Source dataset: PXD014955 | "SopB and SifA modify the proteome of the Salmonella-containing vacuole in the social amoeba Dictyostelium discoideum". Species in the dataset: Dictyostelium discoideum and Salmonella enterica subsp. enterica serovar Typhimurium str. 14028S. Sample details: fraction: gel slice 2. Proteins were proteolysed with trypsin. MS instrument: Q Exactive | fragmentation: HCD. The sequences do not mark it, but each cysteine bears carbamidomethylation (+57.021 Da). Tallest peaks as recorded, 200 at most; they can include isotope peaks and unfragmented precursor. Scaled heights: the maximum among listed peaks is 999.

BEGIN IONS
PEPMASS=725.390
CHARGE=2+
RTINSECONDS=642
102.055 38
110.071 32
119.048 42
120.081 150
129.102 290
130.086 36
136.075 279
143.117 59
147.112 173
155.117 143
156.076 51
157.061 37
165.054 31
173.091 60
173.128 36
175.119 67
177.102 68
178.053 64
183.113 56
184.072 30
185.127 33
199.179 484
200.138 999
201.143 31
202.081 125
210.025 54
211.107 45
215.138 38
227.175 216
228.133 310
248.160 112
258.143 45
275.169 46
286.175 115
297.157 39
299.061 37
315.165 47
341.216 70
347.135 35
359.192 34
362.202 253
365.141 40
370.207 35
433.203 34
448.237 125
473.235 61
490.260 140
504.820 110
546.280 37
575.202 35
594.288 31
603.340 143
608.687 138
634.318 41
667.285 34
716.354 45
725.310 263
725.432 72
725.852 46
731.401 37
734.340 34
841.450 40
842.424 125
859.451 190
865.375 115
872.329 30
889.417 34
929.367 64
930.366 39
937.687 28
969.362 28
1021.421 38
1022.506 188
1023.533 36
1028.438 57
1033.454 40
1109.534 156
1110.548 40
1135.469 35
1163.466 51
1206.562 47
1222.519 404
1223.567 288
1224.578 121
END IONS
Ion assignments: y1-H2O (129.102) | y1-NH3 (130.086) | immonium Y (136.075) | y1 (147.112) | a2 (199.179) | b2 (227.175) | y2-NH3 (258.143) | y2 (275.169) | LNS internal (315.165) | b3 (341.216) | NSY-H2O internal (347.135) | y3 (362.202) | NSY internal (365.141) | QQL internal (370.207) | y4-NH3 (473.235) | y4 (490.260) | y9-H2O²⁺ (546.280) | y5 (603.340) | y6 (731.401) | y7-H2O (841.450) | y7-NH3 (842.424) | y7 (859.451) | y8 (1022.506) | y9 (1109.534) | y10-NH3 (1206.562)
ID: LLNSYQQLQSQK (99%)
Modifications: none | Molecular formula: C63H104N18O21 | Calculated monoisotopic mass: 1448.7623 Da | Matched intensity: 37% | Backbone bonds with an ion: 10 of 11 | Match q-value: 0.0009 | Stretches of unproven order: none